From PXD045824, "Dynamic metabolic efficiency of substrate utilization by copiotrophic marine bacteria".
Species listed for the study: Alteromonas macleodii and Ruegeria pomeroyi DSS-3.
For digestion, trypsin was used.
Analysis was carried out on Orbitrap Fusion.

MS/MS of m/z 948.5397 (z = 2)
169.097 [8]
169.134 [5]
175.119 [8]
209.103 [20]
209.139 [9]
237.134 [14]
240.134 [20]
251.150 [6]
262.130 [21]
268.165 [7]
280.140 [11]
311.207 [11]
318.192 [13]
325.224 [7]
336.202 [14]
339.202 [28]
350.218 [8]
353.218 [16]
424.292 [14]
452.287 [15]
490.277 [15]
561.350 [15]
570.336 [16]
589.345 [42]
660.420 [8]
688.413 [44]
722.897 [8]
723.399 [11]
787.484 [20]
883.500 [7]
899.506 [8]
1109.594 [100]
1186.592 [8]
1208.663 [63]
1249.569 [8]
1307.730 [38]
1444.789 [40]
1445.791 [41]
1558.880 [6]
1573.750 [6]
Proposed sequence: VPAAIHVVPEALEGGPIAR
How sure: confident
Theoretical neutral mass: 1895.0629 Da
Error: +1.0 ppm
Matched intensity: 86%
From protein: Phosphogluconate dehydratase (edd, Q5LP20)
Organism: Ruegeria pomeroyi
Residues the ladder does not order: V1-A3, P9-E10, A11-E13, G14-A18
What each peak is: 175.119 -> y_1 | 570.336 -> y_6 | 883.500 -> y_9 | 1109.594 -> y_11 | 1208.663 -> y_12 | 1307.730 -> y_13 | 1444.789 -> y_14 | 722.897 -> y_14^2 | 268.165 -> b_3 | 339.202 -> b_4 | 452.287 -> b_5 | 589.345 -> b_6 | 688.413 -> b_7 | 787.484 -> b_8 | 169.134 -> a_2 | 311.207 -> a_4 | 424.292 -> a_5 | 561.350 -> a_6 | 660.420 -> a_7 | 169.097 -> int PA | 209.139 -> int HV-28 | 237.134 -> int HV | 240.134 -> int PAA | 251.150 -> int IH | 336.202 -> int HVV | 350.218 -> int IHV | 353.218 -> int PAAI | 490.277 -> int PAAIH | 723.399 -> y_14^2 isotope | 1445.791 -> y_14 isotope